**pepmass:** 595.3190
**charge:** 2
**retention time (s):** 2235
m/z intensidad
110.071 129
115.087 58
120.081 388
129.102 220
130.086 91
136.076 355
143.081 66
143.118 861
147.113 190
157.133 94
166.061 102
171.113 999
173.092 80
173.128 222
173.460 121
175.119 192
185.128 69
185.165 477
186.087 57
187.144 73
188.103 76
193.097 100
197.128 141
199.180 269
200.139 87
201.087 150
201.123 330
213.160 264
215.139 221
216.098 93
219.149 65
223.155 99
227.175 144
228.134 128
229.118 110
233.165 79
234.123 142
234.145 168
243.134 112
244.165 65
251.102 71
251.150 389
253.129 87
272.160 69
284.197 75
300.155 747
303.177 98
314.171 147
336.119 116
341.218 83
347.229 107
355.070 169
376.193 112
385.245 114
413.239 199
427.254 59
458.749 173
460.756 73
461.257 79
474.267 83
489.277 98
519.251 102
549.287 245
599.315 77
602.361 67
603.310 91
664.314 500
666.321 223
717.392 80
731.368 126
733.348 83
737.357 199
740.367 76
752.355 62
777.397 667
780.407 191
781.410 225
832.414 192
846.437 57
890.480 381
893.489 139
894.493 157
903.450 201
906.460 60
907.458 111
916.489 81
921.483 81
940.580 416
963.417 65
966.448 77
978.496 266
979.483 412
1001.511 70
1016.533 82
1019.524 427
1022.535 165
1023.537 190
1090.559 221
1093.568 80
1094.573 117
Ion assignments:
ion	m/z
y1-H2O	129.102
y1-NH3	130.086
a2	143.118
y1	147.113
b2	171.113
y2	234.145
a3	272.160
b3	300.155
internal AEL	314.171
y3	347.229
a4	385.245
b4	413.239
internal AELL	427.254
y5	549.287
y6	664.314
y7	777.397
y8	890.480
y9-H2O	1001.511
y9	1019.524
y10	1090.559
Putative IDs:
#1 VAELLDSDLSK (near certain, 99%)
Theoretical neutral mass: 1188.6238 Da; Mass error: -0.3 ppm; Explained intensity: 36%; Cleavages seen: 9 of 10; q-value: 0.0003; Measured neutral mass: 1188.623 Da; Stretches of unproven order: S7-D8
Probably co-isolated: AVIGLDVTDQR [z=2] - y1 175.119, b3 284.197, y2 303.177, b4 341.218, y4 519.251, y6 733.348, y8 903.450, y9 1016.533

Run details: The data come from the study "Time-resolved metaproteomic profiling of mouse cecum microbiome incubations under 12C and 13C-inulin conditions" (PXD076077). Mouse cecal microbial communities were incubated anaerobically in diluted medium with inulin, either unlabeled or uniformly 13C-labeled, to trace substrate assimilation into proteins by proteomic stable isotope probing. Samples were taken over a 24-hour time course (0–24 h) with biological replicates and analysed by label-free metaproteomics. Proteolysis: trypsin. Instrument used: Orbitrap Fusion. Fragmentation used: HCD.